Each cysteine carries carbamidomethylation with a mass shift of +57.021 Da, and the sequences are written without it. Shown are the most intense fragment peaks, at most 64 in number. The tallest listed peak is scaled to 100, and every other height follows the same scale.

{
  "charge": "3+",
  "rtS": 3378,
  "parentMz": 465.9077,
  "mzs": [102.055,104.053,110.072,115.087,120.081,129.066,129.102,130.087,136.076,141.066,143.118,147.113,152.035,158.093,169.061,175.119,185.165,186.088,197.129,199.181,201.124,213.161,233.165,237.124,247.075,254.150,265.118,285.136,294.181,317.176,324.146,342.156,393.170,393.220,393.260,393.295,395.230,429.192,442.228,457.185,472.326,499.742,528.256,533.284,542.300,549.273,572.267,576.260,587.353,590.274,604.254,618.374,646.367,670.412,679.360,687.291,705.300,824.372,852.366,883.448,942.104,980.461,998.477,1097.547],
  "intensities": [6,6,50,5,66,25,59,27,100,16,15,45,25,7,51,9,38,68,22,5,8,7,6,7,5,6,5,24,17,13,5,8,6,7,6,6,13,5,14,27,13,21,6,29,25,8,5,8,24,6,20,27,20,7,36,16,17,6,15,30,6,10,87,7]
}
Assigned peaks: 147.113 [y1 +K], 294.181 [y2 +F], 395.230 [y3 +T], 542.300 [y4 +F], 679.360 [y5 +H], 883.448 [y7 +GF], 442.228 [y7++], 998.477 [y8 +D], 499.742 [y8++], 1097.547 [y9 +V], 549.273 [y9++], 186.088 [b2 +GQ], 129.102 [y1-H2O], 130.087 [y1-NH3], 980.461 [y8-H2O], 169.061 [b2-NH3], 158.093 [a2], 185.165 [IV-CO internal], 213.161 [IV internal], 285.136 [FH internal], 342.156 [GFH internal], 457.185 [DGFH internal], 110.072 [immonium H], 120.081 [immonium F]
Sequence: GQIVDGFHFTFK
Est. probability: 99%
Modifications: none; Elemental formula: C67H94N16O17; Monoisotopic mass: 1394.6983 Da; Precursor mass error: +2.1 ppm; Bonds covered: 9 of 11; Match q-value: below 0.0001; Protein match: Aminopeptidase (FUT82_05880, A0A0B7GV72); Order not shown by the fragments: G1-Q2, G6-F7

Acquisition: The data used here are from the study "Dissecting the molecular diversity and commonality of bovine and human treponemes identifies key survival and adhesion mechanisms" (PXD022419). Experimental condition: organism: Treponema phagedenis; material: cell pellet. The peptides come from proteins digested with trypsin. Spectrometer: Q Exactive.